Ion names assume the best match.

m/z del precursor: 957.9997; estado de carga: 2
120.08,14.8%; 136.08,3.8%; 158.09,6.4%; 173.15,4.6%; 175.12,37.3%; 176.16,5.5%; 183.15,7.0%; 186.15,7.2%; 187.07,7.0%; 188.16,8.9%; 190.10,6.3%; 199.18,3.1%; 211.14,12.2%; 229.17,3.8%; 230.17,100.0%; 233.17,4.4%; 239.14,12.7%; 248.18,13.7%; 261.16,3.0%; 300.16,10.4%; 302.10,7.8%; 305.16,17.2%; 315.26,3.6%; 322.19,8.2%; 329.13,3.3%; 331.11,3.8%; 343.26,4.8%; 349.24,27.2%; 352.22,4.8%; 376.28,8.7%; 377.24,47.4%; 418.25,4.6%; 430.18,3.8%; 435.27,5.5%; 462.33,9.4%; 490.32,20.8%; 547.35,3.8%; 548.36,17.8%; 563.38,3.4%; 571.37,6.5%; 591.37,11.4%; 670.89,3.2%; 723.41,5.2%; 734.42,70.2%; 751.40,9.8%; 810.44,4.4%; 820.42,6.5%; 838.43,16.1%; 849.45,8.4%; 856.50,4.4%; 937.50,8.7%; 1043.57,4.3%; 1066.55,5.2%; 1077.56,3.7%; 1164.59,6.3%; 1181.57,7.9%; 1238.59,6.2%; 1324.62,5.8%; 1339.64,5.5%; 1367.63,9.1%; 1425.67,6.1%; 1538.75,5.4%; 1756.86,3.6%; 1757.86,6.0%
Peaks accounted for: y1 175.12 | y2 322.19 | y3 435.27 | y4 548.36 | y6 734.42 | y7 849.45 | y9 1077.56 | y10 1164.59 | y11 1324.62 | y12 1425.67 | y13 1538.75 | b1 377.24 | b2 490.32 | b3 591.37 | b4 751.40 | b5 838.43 | b6 937.50 | b7 1066.55 | b8 1181.57 | b9 1238.59 | b10 1367.63 | y1-NH3 158.09 | y2-NH3 305.16 | y3-NH3 418.25 | b5-H2O 820.42 | a1 349.24 | a2 462.33 | a3 563.38 | a4 723.41 | a5 810.44 | a10 1339.64 | internal GE 187.07 | internal IF-CO 233.17 | internal IF 261.16 | internal GEL 300.16 | internal EDG 302.10 | immonium F 120.08 | tag ion 230.17
Leading candidate: [TMT6plex]-FLTC[Carbamidomethyl]SVEDGELIFR 0.99
Modifications: a TMT 6/10/11-plex tag on the N-terminus and carbamidomethylation on C4
Molecular formula: C83[13C]4H136N19[15N]O26S
Monoisotopic mass: 1913.9760 Da
Error: +4.6 ppm
Intensity explained: 78%
Backbone bonds with an ion: 13 of 13
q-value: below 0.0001
Source protein: Phytanoyl-CoA hydroxylase-interacting protein (Phyhip, Q8K0S0)
Position in protein: 264-277
Precursor neutral mass: 1913.985 Da

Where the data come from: In terms of species, the sample is from Mus musculus. Cleavage enzyme: trypsin. What were the spectra measured on? Orbitrap Fusion Lumos.